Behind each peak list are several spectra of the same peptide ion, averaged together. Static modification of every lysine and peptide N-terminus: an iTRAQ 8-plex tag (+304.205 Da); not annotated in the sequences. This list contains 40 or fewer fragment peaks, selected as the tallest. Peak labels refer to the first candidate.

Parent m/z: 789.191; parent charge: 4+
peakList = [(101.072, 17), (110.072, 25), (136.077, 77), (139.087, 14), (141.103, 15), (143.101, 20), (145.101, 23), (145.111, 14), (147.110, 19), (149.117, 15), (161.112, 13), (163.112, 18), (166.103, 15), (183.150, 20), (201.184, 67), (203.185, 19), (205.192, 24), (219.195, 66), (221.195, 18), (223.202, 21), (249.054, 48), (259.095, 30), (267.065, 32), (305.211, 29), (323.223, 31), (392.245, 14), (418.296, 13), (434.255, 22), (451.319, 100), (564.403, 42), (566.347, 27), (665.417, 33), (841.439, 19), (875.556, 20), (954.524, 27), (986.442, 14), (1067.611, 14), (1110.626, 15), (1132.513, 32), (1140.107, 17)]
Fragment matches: 451.319 (y1+ +K), 566.347 (y2+ +D), 665.417 (y3+ +V), 875.556 (y5+ +PI), 392.245 (b1+ +S), 841.439 (b5+), 954.524 (b6+ +L), 1067.611 (b7+ +I), 1140.107 (b17++), 101.072 (immonium Q), 110.072 (immonium H), 136.077 (immonium Y), 305.211 (intact tag)
Peptide call: SYQGTLILISHDRDFLDPIVDK (confidence 90%)
Elemental formula: C129[13C]14H229N35[15N]2O42
Calculated monoisotopic mass: 3152.7331 Da
Matched intensity: 38%
Protein: Probable ATP-binding protein YheS (yheS, P63389)
Protein positions: 194-215
Organism: Escherichia coli

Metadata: The sample was obtained from Escherichia coli. Fragmentation type: HCD.